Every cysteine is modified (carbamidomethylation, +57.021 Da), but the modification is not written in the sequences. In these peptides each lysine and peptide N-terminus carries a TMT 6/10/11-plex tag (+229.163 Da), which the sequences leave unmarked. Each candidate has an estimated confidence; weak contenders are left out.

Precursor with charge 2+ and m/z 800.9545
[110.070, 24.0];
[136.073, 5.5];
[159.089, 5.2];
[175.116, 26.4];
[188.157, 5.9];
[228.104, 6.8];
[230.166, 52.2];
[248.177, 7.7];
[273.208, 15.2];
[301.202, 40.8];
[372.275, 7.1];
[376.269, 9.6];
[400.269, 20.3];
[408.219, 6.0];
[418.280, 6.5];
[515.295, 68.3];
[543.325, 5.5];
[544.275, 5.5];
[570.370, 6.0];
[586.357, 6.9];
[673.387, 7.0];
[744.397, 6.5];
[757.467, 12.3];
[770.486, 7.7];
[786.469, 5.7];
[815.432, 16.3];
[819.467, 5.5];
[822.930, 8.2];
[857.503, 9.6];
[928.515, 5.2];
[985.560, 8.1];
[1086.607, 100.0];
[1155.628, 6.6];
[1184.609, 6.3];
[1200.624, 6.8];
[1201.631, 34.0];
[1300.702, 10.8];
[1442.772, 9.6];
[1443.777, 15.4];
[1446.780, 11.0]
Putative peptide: AVN(+0.98)TQALSGAGILR
Assignment confidence: 0.99
Mods: deamidation on N3
Calculated mass: 1599.9147 Da
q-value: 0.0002
From protein: Sorting nexin-2 (Snx2, Q9CWK8)
Taxon: Mus musculus
Stretches of unproven order: G9-G11
Assignments:
  1086.607 y11
  515.295 b3
  230.166 whole tag
  301.202 b1
  1201.631 y12
  175.116 y1
  400.269 b2
  815.432 b6
  273.208 a1
  1300.702 y13
  857.503 y9
  985.560 y10
  372.275 a2
  673.387 y7
  586.357 y6
  1200.624 b11
  744.397 b5
  1184.609 y12-17
  786.469 y8
  928.515 b7

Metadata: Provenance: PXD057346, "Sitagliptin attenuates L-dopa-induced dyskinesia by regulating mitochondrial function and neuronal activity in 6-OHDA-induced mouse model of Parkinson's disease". The analysed material came from Mus musculus. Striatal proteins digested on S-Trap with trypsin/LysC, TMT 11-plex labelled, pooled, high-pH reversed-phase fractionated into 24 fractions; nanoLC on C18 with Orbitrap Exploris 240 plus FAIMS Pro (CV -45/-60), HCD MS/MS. Experimental condition: run type: fraction series; material: striatum; mixed conditions: vehicle + L-dopa and sitagliptin + L-dopa; fraction: fraction 03. Cleavage enzyme: trypsin. These are HCD spectra acquired on Orbitrap Exploris 240.